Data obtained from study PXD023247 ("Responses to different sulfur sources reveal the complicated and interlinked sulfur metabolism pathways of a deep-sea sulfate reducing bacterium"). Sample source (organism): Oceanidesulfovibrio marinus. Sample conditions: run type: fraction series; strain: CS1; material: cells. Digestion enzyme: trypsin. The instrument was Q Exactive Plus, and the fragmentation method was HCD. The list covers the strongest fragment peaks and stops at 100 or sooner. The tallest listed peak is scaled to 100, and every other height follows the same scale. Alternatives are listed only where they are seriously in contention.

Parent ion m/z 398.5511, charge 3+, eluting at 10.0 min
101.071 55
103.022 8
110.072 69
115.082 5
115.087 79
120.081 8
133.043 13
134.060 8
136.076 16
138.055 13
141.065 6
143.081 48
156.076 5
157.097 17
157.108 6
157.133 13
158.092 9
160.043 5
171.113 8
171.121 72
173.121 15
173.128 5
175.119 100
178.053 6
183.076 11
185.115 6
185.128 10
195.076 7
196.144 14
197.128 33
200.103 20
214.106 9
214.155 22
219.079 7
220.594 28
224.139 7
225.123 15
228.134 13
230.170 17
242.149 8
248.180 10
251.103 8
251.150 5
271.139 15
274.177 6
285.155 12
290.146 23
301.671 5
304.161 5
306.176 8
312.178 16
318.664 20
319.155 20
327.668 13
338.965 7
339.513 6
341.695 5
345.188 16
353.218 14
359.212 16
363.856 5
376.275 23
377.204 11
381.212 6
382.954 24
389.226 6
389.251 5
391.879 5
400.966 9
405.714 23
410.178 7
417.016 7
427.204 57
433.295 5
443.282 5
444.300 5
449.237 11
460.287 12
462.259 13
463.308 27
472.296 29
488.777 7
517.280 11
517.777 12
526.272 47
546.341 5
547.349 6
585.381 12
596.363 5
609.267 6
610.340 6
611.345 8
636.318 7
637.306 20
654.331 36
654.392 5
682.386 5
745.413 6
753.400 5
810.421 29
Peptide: (tmt)-ELLC(cam)HHR
Reliability: confident
Alternatives: none found
PTMs: a TMT 6/10/11-plex tag on the N-terminus and carbamidomethylation on C4 | Precursor error: -1.9 ppm | Intensity explained: 21% | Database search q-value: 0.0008 | Source protein: Cell division ATP-binding protein FtsE (DQK91_04035, A0A6P1ZNH4) | Position in protein: 207-213 | Species: Oceanidesulfovibrio marinus | Neutral mass: 1192.631 Da
Peak annotations:
m/z 110.072: imm H
m/z 133.043: imm C(cam)
m/z 157.108: y1-18
m/z 158.092: y1-17
m/z 175.119: y1
m/z 225.123: y3^2
m/z 230.170: cleaved tag
m/z 312.178: y2
m/z 359.212: b1
m/z 444.300: a2
m/z 449.237: y3
m/z 472.296: b2
m/z 585.381: b3
m/z 609.267: y4
m/z 745.413: b4